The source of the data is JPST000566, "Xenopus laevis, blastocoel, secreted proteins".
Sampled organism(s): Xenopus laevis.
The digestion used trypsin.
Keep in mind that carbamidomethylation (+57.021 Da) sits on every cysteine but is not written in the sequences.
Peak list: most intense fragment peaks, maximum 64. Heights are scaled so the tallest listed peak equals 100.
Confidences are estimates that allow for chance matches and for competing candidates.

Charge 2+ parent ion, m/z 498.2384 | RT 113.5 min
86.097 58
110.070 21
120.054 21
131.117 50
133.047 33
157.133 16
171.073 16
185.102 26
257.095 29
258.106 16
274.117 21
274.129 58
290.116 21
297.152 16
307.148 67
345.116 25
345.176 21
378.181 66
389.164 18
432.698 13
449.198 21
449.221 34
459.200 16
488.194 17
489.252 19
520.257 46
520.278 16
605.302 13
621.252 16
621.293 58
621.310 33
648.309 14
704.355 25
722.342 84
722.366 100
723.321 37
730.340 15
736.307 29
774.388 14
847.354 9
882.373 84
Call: LCTTAAACK 99%
Formula: C39H70N12O14S2; Calculated monoisotopic mass: 994.4576 Da; Precursor error: +4.7 ppm; Backbone bonds with an ion: 7 of 8; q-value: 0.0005; From protein: Snake toxin/toxin-like domain-containing protein (XELAEV_18045668mg, A0A974C165); Protein positions: 78-86; Stretches of unproven order: C8-K9
Peak annotations:
86.097 58 L/I immonium
110.070 21 unassigned
120.054 21 unassigned
131.117 50 unassigned
133.047 33 C(cam) immonium
157.133 16 unassigned
171.073 16 unassigned
185.102 26 unassigned
257.095 29 unassigned
258.106 16 unassigned
274.117 21 b2+
274.129 58 unassigned
290.116 21 y2-NH3+
297.152 16 unassigned
307.148 67 y2+
345.116 25 unassigned
345.176 21 int(TTAA)
378.181 66 y3+
389.164 18 unassigned
432.698 13 y8-H2O++
449.198 21 unassigned
449.221 34 y4+
459.200 16 unassigned
488.194 17 unassigned
489.252 19 unassigned
520.257 46 y5+
520.278 16 unassigned
605.302 13 unassigned
621.252 16 unassigned
621.293 58 unassigned
621.310 33 y6+
648.309 14 unassigned
704.355 25 y7-H2O+
722.342 84 y7+
722.366 100 unassigned
723.321 37 unassigned
730.340 15 unassigned
736.307 29 unassigned
774.388 14 unassigned
847.354 9 unassigned
882.373 84 y8+